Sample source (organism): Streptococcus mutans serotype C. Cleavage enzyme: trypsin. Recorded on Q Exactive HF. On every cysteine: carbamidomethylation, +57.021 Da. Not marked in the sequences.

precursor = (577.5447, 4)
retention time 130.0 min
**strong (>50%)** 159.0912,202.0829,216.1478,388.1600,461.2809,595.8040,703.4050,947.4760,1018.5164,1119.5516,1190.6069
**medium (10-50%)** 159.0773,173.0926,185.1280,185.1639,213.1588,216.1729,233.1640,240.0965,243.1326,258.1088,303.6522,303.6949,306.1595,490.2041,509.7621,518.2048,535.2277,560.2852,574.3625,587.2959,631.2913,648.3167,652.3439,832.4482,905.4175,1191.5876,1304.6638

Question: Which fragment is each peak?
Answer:
mz,ion
461.28,y4
574.36,y5
703.41,y6
832.45,y7
947.48,y8
1018.52,y9
509.76,y9++
1119.55,y10
560.29,y10++
1190.61,y11
595.80,y11++
652.34,y12++
202.08,b2
388.16,b3
535.23,b4
648.32,b5
905.42,b7
587.30,y11-NH3++
518.20,b4-NH3
631.29,b5-NH3
159.08,int. AS
173.09,int. AT
185.13,int. IA
185.16,int. VI-CO
213.16,int. VI
240.10,int. EQ-H2O
243.13,int. LE
258.11,int. EQ
159.09,imm W

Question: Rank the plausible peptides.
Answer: SNWFLEQVIATADEELASRK (99%)

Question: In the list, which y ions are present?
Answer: y4, y5, y6, y7, y8, y9, y10, y11 and y12.

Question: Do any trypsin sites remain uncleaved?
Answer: The sequence shows 1: after R19.

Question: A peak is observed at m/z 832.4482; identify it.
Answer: m/z 832.4482 corresponds to y7, i.e. the last 7 residues (EELASRK), charge 1+.

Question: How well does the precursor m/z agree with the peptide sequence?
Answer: The m/z calculates to 577.5458, so the error is -2.0 ppm.